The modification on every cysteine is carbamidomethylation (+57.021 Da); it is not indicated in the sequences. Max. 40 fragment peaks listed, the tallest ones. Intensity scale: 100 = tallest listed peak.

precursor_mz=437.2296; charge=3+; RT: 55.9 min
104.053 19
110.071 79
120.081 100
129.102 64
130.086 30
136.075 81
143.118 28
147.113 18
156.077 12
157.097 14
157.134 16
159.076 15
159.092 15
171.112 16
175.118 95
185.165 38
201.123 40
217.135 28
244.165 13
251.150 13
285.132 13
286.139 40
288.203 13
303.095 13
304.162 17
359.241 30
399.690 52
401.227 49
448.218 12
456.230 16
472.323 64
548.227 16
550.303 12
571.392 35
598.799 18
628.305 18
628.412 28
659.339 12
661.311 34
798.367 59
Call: LGDLLHLDEER
Certainty: 0.99
Mods: none
Chemical formula: C56H92N16O20
Calculated monoisotopic mass: 1308.6674 Da
Error: -0.3 ppm
Cleavages seen: 9 of 10
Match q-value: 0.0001
Residues whose order the peaks leave open: D8-E9
Interpreted peaks:
  175.118 y1
  110.071 immonium H
  798.367 y6
  399.690 y6²⁺
  286.139 b3
  661.311 y5
  143.118 a2
  598.799 y10²⁺
  304.162 y2
  548.227 y4
  171.112 b2
  456.230 y7²⁺

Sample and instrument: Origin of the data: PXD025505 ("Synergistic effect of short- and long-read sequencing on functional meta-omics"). Conditions of this sample: organism: human gut metagenome; material: feces; clinical group: healthy; extract: protein fraction from sequential DNA/RNA/protein extraction, in-gel tryptic digest. Enzyme used for proteolysis: trypsin. Instrument used: Q Exactive HF.